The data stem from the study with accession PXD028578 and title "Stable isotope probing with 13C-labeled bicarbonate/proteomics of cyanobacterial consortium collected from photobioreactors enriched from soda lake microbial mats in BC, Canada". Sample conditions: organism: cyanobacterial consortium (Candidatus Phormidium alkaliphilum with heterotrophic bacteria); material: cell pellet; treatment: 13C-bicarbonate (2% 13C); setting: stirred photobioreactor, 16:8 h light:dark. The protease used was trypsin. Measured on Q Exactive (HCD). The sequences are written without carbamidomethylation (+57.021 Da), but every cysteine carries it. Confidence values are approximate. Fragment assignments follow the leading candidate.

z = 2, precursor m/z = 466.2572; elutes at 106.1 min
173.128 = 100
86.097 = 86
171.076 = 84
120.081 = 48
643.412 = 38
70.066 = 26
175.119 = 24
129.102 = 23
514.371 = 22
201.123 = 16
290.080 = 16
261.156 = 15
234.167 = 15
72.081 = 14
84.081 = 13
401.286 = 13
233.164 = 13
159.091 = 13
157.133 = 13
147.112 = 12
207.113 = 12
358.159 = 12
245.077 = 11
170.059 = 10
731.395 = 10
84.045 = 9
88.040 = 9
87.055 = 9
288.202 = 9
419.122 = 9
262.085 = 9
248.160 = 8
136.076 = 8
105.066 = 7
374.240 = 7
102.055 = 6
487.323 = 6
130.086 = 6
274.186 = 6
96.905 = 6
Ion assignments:
y1 +K: 147.112
y2 +N: 261.156
y3 +L: 374.240
y4 +L: 487.323
y6 +DE: 731.395
b2 +SL: 201.123
y1-H2O: 129.102
y1-NH3: 130.086
a2: 173.128
LDE internal: 358.159
E-H2O immonium: 84.045
K-NH3 immonium: 84.081
L/I immonium: 86.097
N immonium: 87.055
D immonium: 88.040
E immonium: 102.055
Proposed sequence: SLDELLNK - 0.99
Chemical formula: C40H70N10O15; Theoretical neutral mass: 930.5022 Da; Error: -2.5 ppm; Matched intensity: 44%; Cleavages seen: 5 of 7; Precursor neutral mass: 930.500 Da; Residues whose order the peaks leave open: S1-L2, D3-E4